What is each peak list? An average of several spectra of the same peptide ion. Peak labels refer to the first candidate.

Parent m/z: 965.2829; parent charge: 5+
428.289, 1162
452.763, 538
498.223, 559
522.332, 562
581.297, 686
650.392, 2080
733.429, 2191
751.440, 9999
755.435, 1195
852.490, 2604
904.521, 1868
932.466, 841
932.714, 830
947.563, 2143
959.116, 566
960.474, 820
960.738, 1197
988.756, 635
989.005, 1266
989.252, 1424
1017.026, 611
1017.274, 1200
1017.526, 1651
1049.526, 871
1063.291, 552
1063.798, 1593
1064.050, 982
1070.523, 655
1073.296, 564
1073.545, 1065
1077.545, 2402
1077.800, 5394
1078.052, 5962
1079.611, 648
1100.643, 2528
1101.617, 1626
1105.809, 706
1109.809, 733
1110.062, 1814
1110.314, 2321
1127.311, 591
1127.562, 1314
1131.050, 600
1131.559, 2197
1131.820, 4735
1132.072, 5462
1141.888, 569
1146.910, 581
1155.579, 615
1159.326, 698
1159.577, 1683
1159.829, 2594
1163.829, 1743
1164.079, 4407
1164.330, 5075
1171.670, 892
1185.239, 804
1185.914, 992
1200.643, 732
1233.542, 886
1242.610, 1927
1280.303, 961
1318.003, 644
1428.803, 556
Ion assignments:
ion	m/z
y5	581.30
y8	904.52
y8++	452.76
y10	1100.64
y13	1428.80
y23++	1200.64
y32+++	1146.91
y33+++	1185.24
y35+++	1242.61
y36+++	1280.30
y37+++	1318.00
b5-H2O	498.22
Matches: {"AVESEGGQLLITADHGNAEQMRDPATGQAHTAHTNLPVPLIYVGDK": "60%", "other": "40%"}

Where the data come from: The sample was sourced from Escherichia coli. How were the ions fragmented? By HCD.